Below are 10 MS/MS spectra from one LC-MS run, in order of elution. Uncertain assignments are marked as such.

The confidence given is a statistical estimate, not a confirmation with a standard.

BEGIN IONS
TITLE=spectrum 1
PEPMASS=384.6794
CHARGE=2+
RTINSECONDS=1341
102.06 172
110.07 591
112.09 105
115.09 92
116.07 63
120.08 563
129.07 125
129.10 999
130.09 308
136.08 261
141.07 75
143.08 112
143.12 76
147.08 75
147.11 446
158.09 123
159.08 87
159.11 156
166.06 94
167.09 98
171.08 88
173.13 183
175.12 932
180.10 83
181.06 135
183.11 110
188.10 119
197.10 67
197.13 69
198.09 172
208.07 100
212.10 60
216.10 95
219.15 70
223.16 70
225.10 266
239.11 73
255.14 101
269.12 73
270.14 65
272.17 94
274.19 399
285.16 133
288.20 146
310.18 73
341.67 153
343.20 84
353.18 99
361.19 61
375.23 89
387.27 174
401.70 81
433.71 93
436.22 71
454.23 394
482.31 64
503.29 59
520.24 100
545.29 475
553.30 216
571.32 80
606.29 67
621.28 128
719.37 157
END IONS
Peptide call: unassigned

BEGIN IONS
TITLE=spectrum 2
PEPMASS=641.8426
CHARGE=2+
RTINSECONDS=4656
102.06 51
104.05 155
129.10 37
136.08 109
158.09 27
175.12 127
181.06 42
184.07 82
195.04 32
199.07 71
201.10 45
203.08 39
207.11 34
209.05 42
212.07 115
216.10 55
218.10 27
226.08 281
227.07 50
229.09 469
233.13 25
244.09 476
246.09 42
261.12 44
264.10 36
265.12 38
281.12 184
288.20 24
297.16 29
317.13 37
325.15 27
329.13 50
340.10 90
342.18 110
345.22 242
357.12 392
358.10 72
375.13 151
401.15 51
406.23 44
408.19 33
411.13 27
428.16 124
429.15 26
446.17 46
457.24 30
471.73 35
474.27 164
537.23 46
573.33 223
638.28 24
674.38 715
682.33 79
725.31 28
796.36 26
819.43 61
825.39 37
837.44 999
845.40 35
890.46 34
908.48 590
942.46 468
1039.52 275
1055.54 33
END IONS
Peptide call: none found
Seems to contain ions of: ENMAYTVEGIR, 2+, precursor 641.81. Ions: y1 175.12, b2 244.09, y3 345.22, b3 375.13, b4 446.17, y4 474.27, y5 573.33, y6 674.38, y7 837.44, y8 908.48, y9 1039.52

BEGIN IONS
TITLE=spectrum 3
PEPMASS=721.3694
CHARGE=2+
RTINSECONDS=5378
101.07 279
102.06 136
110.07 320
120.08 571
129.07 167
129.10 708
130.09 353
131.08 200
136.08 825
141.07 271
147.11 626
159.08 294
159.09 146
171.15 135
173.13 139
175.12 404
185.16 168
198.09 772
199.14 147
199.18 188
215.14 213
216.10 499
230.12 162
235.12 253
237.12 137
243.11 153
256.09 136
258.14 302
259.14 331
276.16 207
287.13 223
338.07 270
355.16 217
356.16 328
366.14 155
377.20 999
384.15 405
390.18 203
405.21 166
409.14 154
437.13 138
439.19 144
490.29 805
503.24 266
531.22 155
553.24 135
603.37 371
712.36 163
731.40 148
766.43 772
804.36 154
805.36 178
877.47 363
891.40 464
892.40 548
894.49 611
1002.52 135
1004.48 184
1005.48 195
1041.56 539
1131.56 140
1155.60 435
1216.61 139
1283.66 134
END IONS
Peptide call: unknown

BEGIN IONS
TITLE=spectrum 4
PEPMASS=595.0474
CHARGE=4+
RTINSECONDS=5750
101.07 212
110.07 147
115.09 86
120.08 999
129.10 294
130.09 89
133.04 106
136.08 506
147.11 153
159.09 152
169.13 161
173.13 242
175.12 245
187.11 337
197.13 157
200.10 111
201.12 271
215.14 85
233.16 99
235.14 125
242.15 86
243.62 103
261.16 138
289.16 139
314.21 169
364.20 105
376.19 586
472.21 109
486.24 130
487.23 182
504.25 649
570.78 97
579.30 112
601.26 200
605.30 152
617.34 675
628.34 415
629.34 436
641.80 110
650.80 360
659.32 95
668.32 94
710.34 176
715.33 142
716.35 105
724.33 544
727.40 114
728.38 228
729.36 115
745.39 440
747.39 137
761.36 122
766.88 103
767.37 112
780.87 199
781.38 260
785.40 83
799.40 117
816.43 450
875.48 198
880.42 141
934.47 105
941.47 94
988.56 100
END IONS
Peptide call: no reliable match

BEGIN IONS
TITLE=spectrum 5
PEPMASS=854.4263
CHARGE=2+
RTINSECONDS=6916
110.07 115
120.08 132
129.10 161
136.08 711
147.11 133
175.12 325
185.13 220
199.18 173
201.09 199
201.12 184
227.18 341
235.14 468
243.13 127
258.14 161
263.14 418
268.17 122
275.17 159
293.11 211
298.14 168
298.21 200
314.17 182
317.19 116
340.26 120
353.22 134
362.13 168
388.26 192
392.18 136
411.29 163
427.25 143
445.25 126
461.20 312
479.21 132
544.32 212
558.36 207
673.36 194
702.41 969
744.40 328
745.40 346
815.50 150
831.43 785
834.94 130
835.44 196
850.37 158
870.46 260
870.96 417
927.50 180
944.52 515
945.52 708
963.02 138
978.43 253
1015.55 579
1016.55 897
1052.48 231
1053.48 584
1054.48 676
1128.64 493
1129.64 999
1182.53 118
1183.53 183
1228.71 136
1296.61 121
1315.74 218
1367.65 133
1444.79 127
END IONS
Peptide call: not identified
Seems to contain ions of: VYESVLALSAEVQAAR, 2+, precursor 853.46. Ions: y1 175.12, b2 263.14, y3 317.19, b3 392.18, y4 445.25, b4 479.21, y5 544.32, y6 673.36, y7 744.40, y8 831.43, y9 944.52, y10 1015.55, y11 1128.64

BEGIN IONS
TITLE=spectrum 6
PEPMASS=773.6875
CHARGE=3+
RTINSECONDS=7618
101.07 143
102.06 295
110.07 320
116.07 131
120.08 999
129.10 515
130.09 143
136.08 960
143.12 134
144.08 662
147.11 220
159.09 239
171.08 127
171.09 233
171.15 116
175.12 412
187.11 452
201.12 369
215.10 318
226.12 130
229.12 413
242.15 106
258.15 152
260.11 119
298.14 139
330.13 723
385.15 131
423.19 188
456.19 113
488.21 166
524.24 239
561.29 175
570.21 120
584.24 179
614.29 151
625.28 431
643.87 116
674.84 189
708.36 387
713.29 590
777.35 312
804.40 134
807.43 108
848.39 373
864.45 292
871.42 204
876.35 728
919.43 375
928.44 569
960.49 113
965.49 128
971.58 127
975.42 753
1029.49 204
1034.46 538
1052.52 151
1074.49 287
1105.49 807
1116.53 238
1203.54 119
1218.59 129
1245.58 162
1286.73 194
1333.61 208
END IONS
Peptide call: unknown
Seems to contain ions of: DVDIADAAYYFER, 2+, precursor 774.36. Ions: y1 175.12, b2 215.10, b3 330.13, y4 614.29, y7 919.43, y8 1034.46, y9 1105.49, y11 1333.61

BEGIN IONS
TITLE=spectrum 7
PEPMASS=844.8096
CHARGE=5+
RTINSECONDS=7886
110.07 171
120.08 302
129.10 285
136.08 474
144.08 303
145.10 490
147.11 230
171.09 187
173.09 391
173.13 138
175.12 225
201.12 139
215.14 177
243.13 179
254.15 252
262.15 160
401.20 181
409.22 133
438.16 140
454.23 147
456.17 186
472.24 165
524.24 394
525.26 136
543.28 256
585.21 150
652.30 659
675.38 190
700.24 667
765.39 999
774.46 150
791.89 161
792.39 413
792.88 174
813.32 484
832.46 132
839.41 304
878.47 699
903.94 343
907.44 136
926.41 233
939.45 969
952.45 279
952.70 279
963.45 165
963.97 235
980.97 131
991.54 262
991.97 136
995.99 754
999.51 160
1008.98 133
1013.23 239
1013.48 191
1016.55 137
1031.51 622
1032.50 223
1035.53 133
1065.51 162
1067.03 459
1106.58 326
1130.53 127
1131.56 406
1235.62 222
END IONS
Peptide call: not identified

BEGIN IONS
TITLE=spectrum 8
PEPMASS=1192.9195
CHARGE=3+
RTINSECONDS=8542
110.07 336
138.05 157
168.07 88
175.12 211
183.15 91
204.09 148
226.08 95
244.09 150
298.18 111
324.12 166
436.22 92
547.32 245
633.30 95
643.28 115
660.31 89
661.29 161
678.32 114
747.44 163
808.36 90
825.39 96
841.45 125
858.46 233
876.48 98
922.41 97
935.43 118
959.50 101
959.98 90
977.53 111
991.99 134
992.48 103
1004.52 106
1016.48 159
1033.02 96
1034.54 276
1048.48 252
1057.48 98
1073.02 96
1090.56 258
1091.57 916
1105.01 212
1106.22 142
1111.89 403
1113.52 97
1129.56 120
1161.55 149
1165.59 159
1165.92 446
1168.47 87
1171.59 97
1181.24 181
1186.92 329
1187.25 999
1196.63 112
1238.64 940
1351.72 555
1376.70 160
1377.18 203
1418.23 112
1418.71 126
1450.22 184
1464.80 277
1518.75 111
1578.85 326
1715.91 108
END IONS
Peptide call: QDPLSHFNMDTLLM[+15.9949]TTHNLLFGGTETVGTTLR (confidence 99%)
Explained peaks:
* 175.12 = y1
* 547.32 = y5
* 747.44 = y7
* 876.48 = y8
* 977.53 = y9
* 1034.54 = y10
* 1091.57 = y11
* 1238.64 = y12
* 1351.72 = y13
* 1464.80 = y14
* 1578.85 = y15
* 1715.91 = y16
* 858.46 = y16++
* 959.50 = y18++
* 1033.02 = y19++
* 1196.63 = y22++
* 1450.22 = y26++
* 1518.75 = y27++
* 1111.89 = y30+++
* 244.09 = b2
* 678.32 = b6
* 825.39 = b7
* 1113.52 = b19++
* 226.08 = b2-H2O
* 324.12 = b3-NH3
* 436.22 = b4-H2O
* 660.31 = b6-H2O
* 661.29 = b6-NH3
* 808.36 = b7-NH3
* 922.41 = b8-NH3
* 1168.47 = b10-NH3
* 1105.01 = b19-NH3++
* 1161.55 = b20-NH3++
* 1171.59 = p-CH4SO+++
* 1186.92 = p-H2O+++
* 1187.25 = p-NH3+++
* 298.18 = int PLS
* 110.07 = immonium H

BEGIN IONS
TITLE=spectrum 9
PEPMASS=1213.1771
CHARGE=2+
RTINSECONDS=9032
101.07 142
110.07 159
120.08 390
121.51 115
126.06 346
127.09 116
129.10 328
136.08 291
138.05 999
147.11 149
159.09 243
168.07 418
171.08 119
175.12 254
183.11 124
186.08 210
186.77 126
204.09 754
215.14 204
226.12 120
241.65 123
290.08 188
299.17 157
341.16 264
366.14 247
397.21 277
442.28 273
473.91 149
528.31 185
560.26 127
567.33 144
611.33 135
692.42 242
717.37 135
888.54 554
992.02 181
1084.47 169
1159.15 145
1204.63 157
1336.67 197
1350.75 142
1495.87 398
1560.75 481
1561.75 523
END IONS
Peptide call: no reliable match

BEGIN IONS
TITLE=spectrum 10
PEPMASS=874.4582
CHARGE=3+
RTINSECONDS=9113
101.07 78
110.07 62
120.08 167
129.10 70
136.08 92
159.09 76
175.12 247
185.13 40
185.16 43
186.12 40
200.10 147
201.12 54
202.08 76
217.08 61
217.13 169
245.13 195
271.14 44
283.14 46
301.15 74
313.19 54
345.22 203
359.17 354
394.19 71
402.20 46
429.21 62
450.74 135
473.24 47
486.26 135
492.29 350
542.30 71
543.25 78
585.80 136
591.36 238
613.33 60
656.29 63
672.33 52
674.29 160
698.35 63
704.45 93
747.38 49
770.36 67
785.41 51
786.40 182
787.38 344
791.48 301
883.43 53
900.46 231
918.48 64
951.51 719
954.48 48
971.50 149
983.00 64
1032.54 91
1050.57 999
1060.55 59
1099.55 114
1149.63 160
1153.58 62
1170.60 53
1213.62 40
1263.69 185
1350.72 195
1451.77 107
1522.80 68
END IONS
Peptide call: unidentified

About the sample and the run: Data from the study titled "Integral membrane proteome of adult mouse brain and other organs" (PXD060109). Species of origin: Mus musculus. Membrane preparations extracted with 100 mM Na2CO3 pH 11, pellets solubilized in ComplexioLyte91, short SDS-PAGE, in-gel tryptic digestion; nanoLC C18 reversed-phase, LTQ Orbitrap XL (also Q Exactive HF-X), label-free quantification. Experimental condition: genotype: wild type; material: lung; extract: integral membrane fraction (carbonate-extracted); time: adult. Protease for the digest: trypsin.